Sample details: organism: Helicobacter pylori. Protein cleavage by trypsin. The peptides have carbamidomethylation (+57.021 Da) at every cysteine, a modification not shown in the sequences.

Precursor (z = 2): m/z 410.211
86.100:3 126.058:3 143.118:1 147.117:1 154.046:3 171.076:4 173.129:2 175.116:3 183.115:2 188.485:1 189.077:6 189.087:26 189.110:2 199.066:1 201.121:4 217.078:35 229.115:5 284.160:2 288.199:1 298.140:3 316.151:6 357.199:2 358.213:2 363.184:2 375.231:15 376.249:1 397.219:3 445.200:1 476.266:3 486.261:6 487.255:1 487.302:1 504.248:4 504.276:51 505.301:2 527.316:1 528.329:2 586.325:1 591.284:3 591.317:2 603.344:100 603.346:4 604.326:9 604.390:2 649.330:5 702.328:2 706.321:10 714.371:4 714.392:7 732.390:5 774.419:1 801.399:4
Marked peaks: 173.129 (internal-SI-28); 175.116 (y1); 189.087 (a2); 201.121 (internal-SI); 217.078 (b2); 288.199 (y2); 298.140 (b3-18); 316.151 (b3); 358.213 (y3-17); 375.231 (y3); 445.200 (b4); 486.261 (y4-18); 487.255 (y4-17); 504.276 (y4); 586.325 (y5-17); 603.346 (y5); 714.371 (y6-18); 732.390 (y6)
Best candidate: SEVESIR
Conf.: near certain
Also possible: none close
Chemical formula: C33H58N10O14
Explained intensity: 46%
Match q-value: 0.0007